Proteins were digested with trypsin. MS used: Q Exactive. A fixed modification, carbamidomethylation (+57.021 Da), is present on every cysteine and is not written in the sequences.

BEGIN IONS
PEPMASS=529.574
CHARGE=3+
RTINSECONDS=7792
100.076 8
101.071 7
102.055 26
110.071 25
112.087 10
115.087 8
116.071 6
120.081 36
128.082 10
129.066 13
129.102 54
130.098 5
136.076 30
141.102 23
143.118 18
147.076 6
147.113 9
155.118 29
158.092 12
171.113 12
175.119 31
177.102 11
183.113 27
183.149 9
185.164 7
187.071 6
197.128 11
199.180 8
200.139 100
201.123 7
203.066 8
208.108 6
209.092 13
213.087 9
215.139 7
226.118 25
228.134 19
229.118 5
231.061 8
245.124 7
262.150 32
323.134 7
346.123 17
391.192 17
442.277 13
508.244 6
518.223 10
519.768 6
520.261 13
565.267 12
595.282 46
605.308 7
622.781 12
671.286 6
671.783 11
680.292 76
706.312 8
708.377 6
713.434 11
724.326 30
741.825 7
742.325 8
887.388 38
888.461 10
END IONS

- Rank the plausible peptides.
  NIDDNKYEGFESR
Est. probability: 0.99

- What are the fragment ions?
  * 200.139 = a2
* 680.292 = y11(2+)
* 595.282 = y5
* 887.388 = y7
* 120.081 = imm F
* 262.150 = y2
* 175.119 = y1
* 136.076 = imm Y
* 724.326 = y6
* 102.055 = imm E
* 228.134 = b2
* 391.192 = y3
* 565.267 = y9(2+)
* 158.092 = y1-NH3
* 622.781 = y10(2+)
* 671.783 = y11-NH3(2+)
* 112.087 = imm R-NH3
* 706.312 = y6-H2O
* 203.066 = internal DD-CO
* 231.061 = internal DD
* 201.123 = internal ID-CO
* 245.124 = y2-NH3
* 508.244 = y8(2+)
* 187.071 = internal EG
* 671.286 = y11-H2O(2+)
* 229.118 = internal ID

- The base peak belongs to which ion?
  m/z 200.139 is assigned as a2, that is, the first 2 residues (NI), charge 1+, minus CO.

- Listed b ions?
  b2.